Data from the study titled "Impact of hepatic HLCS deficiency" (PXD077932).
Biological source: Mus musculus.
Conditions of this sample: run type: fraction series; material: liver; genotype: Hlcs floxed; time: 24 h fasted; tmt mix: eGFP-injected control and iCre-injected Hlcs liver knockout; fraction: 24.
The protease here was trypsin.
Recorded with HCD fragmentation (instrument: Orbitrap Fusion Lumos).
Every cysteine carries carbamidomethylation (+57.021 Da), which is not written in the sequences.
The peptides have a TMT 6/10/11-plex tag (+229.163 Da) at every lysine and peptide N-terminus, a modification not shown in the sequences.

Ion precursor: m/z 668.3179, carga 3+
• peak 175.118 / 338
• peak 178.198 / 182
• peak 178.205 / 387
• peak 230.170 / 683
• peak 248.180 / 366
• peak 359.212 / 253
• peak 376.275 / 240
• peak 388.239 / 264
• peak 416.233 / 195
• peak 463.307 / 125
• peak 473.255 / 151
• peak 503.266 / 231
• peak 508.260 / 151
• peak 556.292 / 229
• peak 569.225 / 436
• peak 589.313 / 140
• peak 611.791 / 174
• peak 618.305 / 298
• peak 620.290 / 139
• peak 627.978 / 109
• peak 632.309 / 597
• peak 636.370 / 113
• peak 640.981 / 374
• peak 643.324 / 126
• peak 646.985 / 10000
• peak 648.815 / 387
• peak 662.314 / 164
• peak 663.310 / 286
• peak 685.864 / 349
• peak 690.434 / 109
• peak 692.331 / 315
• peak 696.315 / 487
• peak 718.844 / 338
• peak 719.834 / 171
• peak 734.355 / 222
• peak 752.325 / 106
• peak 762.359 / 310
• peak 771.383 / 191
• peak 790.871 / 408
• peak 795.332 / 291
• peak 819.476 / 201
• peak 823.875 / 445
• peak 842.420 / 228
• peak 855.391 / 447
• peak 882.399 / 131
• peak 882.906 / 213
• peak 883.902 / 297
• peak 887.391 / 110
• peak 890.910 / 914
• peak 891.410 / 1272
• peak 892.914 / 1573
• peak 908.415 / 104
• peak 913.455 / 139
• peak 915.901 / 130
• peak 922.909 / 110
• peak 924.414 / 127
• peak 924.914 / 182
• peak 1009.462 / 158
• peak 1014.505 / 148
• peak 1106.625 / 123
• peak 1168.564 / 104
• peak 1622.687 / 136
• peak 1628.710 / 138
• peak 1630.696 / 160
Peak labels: no ion series assigned
Possible sequences: none found